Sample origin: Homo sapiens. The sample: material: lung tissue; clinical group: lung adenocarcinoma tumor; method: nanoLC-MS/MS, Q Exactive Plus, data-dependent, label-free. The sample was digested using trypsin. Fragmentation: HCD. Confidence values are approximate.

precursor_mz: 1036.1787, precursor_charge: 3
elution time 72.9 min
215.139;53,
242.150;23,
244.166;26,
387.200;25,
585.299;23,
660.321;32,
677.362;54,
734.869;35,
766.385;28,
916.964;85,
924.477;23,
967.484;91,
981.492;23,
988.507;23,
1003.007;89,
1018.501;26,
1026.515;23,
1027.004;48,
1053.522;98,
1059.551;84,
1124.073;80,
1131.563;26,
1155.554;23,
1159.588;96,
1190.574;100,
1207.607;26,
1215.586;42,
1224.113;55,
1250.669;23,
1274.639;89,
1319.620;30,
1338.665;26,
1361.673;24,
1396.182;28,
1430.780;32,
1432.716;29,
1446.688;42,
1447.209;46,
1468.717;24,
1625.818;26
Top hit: TLTN[+0.9840]QTEAELATPEGIYERPVDYLPER [95%]
Mods: deamidation on N4
Error: +0.0 ppm
Bonds covered: 13 of 26
Protein match: Prolyl 4-hydroxylase subunit alpha-2 (P4HA2, O15460)
Protein's organism: Homo sapiens
Order not fixed by the main ion series: T1-L2, P13-R19, P20-D22, Y23-R27
Fragment matches: 1159.588 y20^2, 967.484 y16^2, 1274.639 y22^2, 1003.007 y17^2, 916.964 y15^2, 1059.551 y18^2, 1124.073 y19^2, 1224.113 y21^2, 677.362 y5, 215.139 b2, 1446.688 y25^2, 1215.586 b22^2, 660.321 b6, 1396.182 y24^2, 1338.665 y23^2, 1155.554 b11-H2O, 988.507 y8